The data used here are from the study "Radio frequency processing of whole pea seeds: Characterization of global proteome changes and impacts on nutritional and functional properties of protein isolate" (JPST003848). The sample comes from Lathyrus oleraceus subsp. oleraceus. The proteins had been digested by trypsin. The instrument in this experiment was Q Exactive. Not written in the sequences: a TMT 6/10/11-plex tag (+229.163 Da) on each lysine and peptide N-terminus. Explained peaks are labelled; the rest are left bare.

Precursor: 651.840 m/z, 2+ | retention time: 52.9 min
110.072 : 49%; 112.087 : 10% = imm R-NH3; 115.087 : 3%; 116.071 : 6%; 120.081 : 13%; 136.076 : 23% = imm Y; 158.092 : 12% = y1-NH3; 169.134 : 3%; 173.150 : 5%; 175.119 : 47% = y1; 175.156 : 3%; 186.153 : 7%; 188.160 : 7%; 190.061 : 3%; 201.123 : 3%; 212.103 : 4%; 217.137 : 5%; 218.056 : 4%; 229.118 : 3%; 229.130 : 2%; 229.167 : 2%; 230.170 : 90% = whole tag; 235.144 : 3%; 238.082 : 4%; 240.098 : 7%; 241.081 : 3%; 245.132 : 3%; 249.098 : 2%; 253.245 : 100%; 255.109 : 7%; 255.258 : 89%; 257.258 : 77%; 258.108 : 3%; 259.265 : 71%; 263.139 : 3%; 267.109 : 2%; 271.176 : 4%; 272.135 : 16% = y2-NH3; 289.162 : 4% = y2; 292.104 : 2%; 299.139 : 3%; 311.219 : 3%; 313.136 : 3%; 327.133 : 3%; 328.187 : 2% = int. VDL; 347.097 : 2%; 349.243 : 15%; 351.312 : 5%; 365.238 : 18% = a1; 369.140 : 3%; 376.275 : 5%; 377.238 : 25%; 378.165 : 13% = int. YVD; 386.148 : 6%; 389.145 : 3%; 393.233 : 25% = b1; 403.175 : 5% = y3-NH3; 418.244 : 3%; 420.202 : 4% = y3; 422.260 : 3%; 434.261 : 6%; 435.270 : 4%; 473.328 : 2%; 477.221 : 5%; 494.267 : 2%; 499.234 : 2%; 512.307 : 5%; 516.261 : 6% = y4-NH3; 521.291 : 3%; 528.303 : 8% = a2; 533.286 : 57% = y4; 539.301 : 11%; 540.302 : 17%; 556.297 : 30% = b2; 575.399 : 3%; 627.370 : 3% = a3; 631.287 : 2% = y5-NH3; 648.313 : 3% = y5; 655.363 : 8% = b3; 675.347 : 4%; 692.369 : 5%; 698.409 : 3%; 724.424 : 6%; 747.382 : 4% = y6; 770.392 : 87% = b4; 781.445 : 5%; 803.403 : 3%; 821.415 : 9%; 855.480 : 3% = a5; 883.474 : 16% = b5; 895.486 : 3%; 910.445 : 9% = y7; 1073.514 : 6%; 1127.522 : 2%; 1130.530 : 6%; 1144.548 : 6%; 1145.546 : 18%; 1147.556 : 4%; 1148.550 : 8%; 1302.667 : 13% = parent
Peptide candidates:
  YYVDLMNR (confidence 99%)
PTMs: only the fixed ones | Matched intensity: 41% | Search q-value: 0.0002 | From protein: Peroxidase (KIW84_065152, A0A9D4WDI6) | Taxon: Pisum sativum | Residues whose order the peaks leave open: none